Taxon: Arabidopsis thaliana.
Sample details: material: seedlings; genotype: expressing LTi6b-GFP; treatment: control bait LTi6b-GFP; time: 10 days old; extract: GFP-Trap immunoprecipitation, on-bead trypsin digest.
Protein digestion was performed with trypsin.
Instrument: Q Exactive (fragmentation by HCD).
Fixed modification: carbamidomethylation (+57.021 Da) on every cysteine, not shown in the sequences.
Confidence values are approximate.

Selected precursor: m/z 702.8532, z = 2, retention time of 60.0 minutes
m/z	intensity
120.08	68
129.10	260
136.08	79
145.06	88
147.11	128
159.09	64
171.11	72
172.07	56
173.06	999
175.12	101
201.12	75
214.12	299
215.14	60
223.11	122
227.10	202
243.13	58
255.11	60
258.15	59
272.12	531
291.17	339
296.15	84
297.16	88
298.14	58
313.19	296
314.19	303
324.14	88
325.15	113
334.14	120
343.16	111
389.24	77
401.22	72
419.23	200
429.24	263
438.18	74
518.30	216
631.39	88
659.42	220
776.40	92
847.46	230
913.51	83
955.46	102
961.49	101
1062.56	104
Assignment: [+43.0058]-EVATNSELVQSGK - 0.90
Mods: carbamylation on the N-terminus
Formula: C57H97N17O24
Monoisotopic mass: 1403.6892 Da
Bonds covered: 10 of 12
Precursor neutral mass: 1403.692 Da
Order taken from the database: S6-E7, S11-G12
Explained peaks:
- 129.10: y1-18
- 145.06: a1
- 147.11: y1
- 171.11: internal VA
- 173.06: b1
- 215.14: internal EL-28
- 243.13: internal EL
- 272.12: b2
- 291.17: y3
- 325.15: b3-18
- 343.16: b3
- 401.22: y4-18
- 419.23: y4
- 429.24: internal SELV
- 518.30: y5
- 631.39: y6
- 847.46: y8
- 961.49: y9
- 1062.56: y10